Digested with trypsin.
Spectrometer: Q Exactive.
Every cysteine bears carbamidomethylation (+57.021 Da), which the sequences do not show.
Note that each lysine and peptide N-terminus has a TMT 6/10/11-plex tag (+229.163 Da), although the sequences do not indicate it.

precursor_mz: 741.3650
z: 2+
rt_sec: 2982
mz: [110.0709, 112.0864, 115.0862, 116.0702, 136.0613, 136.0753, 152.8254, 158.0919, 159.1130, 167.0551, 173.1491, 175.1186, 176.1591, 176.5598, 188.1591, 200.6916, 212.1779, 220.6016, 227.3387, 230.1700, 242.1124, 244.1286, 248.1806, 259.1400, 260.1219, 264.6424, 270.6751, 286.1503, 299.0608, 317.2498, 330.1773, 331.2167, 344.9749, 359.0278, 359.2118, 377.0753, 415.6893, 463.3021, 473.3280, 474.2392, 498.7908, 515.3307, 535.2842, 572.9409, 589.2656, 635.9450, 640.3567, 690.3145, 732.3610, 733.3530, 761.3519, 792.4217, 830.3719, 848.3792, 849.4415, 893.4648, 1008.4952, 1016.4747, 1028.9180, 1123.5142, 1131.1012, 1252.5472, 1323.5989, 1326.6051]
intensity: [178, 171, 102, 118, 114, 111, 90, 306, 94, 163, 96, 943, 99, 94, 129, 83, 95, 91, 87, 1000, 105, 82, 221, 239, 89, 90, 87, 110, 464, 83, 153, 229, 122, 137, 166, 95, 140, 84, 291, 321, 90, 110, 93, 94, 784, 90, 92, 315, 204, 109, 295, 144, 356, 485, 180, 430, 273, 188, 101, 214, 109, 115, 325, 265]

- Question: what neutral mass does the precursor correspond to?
  A neutral mass of 1480.715 Da follows from (m/z − 1.00728) × 2.

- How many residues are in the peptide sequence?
  Residues: 12.

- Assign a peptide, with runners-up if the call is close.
    EDDTASVSTATR (secure)

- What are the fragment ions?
  112.0864 → immonium R-NH3
158.0919 → y1-NH3
175.1186 → y1
230.1700 → intact tag
242.1124 → internal-TAS-H2O
259.1400 → y2-NH3
260.1219 → internal-TAS
330.1773 → y3-NH3
331.2167 → a1
359.2118 → b1
474.2392 → b2
535.2842 → y5
589.2656 → b3
690.3145 → b4
732.3610 → p-H2O 2+
733.3530 → a5
761.3519 → b5
792.4217 → y8
830.3719 → b6-H2O
848.3792 → b6
893.4648 → y9
1008.4952 → y10
1016.4747 → b8-H2O
1123.5142 → y11

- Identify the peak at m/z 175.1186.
  What appears at m/z 175.1186 is y1, namely the last residue (R), charge 1+.

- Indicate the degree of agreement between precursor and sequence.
  The expected m/z is 741.3677, making the error -3.6 ppm.

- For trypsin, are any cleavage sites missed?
  Missed sites: 0.